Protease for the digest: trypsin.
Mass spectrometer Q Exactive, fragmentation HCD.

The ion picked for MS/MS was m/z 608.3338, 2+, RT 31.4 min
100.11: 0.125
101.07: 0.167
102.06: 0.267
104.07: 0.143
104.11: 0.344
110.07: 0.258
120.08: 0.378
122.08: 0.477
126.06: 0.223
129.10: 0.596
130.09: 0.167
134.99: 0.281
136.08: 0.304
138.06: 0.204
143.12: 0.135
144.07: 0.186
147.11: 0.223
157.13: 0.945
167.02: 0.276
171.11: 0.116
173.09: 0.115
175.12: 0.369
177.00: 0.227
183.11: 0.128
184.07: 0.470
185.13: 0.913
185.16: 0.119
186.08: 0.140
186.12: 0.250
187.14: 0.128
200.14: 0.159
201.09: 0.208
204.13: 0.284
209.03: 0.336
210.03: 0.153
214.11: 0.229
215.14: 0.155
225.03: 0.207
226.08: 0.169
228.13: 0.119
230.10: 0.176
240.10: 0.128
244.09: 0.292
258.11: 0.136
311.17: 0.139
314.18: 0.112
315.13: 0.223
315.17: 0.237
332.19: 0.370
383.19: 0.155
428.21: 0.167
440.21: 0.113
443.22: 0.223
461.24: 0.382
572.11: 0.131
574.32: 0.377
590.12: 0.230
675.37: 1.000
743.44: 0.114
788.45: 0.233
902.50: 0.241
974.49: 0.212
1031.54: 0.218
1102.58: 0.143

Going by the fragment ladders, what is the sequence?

The precursor ion at m/z 608.3338 carries charge 2+, so its neutral mass is 1214.653 Da.

y ladder, read from the C-terminal end, beginning with water plus a proton (19.018):
y1 147.11: +128.09 = K
y2 204.13: +57.02 = G
y3 332.19: +128.06 = Q
y4 461.24: +129.05 = E
y5 574.32: +113.08 = L/I
y6 675.37: +101.05 = T
y7 788.45: +113.08 = L/I
y8 902.50: +114.05 = N
y9 1031.54: +129.04 = E
y10 1102.58: +71.04 = A
Subtracting the last y ion from MH+: 113.08 = L/I

b series, N-terminal end first, starting from the mass of a proton (1.007):
b2 185.13: +184.12 = perhaps A + L/I (order unknown)
b4 428.21: +243.08 = perhaps D + Q, or E + N (order unknown)

The spectrum matches LAENITLEQGK, whose calculated mass is 1214.651 Da. These steps cannot tell L from I.

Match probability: 99%
Peak labels: y1 147.11 | y2 204.13 | y3 332.19 | y4 461.24 | y5 574.32 | y6 675.37 | y7 788.45 | y8 902.50 | y9 1031.54 | y10 1102.58 | b2 185.13 | b4 428.21 | y1-H2O 129.10 | y1-NH3 130.09 | y2-H2O 186.12 | y3-H2O 314.18 | y3-NH3 315.17 | y4-H2O 443.22 | a2 157.13 | internal AEN 315.13 | immonium Q 101.07 | immonium E 102.06